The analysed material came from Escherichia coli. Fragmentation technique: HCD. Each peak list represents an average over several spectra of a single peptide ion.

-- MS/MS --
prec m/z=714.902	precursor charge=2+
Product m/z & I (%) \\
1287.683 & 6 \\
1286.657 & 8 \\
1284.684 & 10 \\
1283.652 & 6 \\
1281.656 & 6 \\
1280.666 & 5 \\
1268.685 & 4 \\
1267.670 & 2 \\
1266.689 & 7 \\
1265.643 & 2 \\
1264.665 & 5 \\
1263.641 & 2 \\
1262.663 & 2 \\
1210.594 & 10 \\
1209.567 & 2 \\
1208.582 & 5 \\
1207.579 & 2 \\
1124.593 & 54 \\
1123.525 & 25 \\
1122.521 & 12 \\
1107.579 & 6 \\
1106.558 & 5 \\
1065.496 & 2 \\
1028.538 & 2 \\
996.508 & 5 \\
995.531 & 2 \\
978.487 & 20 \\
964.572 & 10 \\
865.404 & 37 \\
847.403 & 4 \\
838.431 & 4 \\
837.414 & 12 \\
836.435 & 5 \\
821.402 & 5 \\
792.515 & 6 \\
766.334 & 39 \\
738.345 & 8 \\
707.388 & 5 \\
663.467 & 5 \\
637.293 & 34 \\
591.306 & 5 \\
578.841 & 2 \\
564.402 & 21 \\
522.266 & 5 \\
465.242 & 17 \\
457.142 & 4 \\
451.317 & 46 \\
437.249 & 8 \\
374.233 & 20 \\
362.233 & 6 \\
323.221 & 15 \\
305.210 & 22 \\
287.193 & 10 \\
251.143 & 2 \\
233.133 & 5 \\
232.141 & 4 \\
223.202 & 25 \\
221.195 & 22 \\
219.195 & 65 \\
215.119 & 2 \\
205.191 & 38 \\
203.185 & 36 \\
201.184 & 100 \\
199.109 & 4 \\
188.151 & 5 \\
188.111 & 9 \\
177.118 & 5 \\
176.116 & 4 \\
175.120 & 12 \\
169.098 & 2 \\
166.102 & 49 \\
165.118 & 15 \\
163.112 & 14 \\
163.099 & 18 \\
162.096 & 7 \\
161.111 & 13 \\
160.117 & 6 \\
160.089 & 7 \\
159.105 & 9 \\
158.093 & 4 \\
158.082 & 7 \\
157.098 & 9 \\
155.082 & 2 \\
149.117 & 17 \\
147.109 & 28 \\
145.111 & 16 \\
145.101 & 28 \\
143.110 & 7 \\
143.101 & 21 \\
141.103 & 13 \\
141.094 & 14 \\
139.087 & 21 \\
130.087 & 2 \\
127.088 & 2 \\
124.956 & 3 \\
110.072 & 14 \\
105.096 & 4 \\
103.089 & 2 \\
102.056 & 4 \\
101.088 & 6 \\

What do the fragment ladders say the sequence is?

The 2+ precursor at m/z 714.902 corresponds to a neutral mass of 1427.789 Da.

y series, read from the C-terminus, beginning at water plus a proton (19.018):
y1 451.317: +432.299 = K(+304.21)
y2 564.402: +113.085 = L/I
y3 663.467: +99.065 = V
y4 792.515: +129.048 = E
y6 964.572: +172.057 = a gap that may be D + G (this step gives no order)
Beyond the last y ion, up to the whole peptide (MH+): 464.22 = a gap that may be C + G, after taking off the terminal +304.21 (this step gives no order)

Stepping through the b ions from the N-terminus, beginning from a proton (1.007):
b? 465.242: +464.235 = a gap that may be C + G, after taking off the terminal +304.21 (this step gives no order)
b? 522.266: +57.024 = G
b? 637.293: +115.027 = D
b? 766.334: +129.041 = E
b? 865.404: +99.070 = V
b? 978.487: +113.083 = L/I
From the last b ion to the whole peptide (MH+ - H2O): 432.30 = K(+304.21)

From these steps alone: <gap 464.235>GDEVLK[iTRAQ8plex]. I and L are not distinguished.

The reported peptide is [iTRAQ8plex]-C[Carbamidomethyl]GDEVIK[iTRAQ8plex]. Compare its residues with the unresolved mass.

Gap 464.235 -> [iTRAQ8plex]-C[Carbamidomethyl] (464.236)
Peptide mass: 1427.790 Da (calculated).

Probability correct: 99%
Explained peaks: imm E 102.056; whole tag 305.210; a1 437.249; y1 451.317; b1 465.242; b2 522.266; y2 564.402; b3 637.293; y3 663.467; a4 738.345; b4 766.334; y4 792.515; a5 837.414; a5 isotope 838.431; b5-H2O 847.403; b5 865.404; y6 964.572; b6 978.487